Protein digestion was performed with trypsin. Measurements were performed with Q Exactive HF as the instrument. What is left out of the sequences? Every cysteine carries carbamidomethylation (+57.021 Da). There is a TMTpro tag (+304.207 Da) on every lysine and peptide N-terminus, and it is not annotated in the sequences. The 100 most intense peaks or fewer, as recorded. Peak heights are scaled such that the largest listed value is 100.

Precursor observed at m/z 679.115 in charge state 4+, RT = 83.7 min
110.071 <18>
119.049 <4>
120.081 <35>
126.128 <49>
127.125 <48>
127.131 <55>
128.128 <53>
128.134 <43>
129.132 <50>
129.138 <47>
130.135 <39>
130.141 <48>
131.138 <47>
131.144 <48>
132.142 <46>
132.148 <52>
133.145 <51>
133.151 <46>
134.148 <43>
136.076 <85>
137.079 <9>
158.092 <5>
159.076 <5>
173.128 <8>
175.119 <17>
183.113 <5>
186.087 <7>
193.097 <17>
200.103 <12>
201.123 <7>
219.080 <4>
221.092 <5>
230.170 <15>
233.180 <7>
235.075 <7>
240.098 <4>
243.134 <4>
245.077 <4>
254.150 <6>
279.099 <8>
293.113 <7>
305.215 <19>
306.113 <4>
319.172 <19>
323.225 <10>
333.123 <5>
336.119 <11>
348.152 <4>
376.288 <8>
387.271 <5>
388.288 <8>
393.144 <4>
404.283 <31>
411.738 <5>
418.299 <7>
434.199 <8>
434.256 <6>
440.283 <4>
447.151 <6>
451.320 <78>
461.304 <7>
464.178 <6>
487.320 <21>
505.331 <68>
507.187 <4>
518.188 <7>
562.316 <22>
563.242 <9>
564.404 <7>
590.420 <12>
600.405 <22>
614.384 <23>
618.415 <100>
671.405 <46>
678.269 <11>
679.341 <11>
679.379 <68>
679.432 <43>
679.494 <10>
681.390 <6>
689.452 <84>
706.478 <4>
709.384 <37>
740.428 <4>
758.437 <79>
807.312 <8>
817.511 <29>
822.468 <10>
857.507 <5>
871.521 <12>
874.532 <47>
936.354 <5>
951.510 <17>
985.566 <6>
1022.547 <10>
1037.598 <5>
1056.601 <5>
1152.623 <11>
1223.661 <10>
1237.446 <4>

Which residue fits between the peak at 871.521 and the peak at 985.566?
The spacing comes out at 114.045. That corresponds to asparagine (N), residue mass 114.043.

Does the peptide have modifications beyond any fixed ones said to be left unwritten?
Yes, it is modified: oxidation on M13.

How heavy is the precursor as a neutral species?
Mass (neutral) 2712.431 Da, computed as (m/z − 1.00728) × 4.

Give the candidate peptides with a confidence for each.
#1 VTIAQGYDALSSM[+15.9949]ANISGYK (very strong)

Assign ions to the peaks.
- 126.128: reporter
- 127.125: reporter
- 127.131: reporter
- 128.128: reporter
- 128.134: reporter
- 129.132: reporter
- 129.138: reporter
- 130.135: reporter
- 130.141: reporter
- 131.138: reporter
- 131.144: reporter
- 132.142: reporter
- 132.148: reporter
- 133.145: reporter
- 133.151: reporter
- 134.148: reporter
- 136.076: imm Y
- 137.079: imm Y 13C
- 158.092: QG-CO internal
- 173.128: LS-CO internal
- 183.113: LS-H2O internal
- 186.087: QG internal
- 193.097: GY-CO internal
- 200.103: AQ internal
- 201.123: LS internal
- 219.080: M[+15.9949]A internal
- 221.092: GY internal
- 235.075: SM[+15.9949] internal
- 279.099: YD internal
- 305.215: cleaved tag
- 306.113: SM[+15.9949]A internal
- 333.123: M[+15.9949]AN internal
- 336.119: GYD internal
- 376.288: a1
- 393.144: SSM[+15.9949]A internal
- 404.283: b1
- 451.320: y1
- 464.178: QGYD internal
- 487.320: b2-H2O
- 505.331: b2
- 590.420: a3
- 600.405: b3-H2O
- 614.384: y2
- 618.415: b3
- 671.405: y3
- 689.452: b4
- 740.428: y4-H2O
- 758.437: y4
- 817.511: b5
- 857.507: b6-NH3
- 871.521: y5
- 874.532: b6
- 985.566: y6
- 1037.598: b7
- 1056.601: y7
- 1152.623: b8
- 1223.661: b9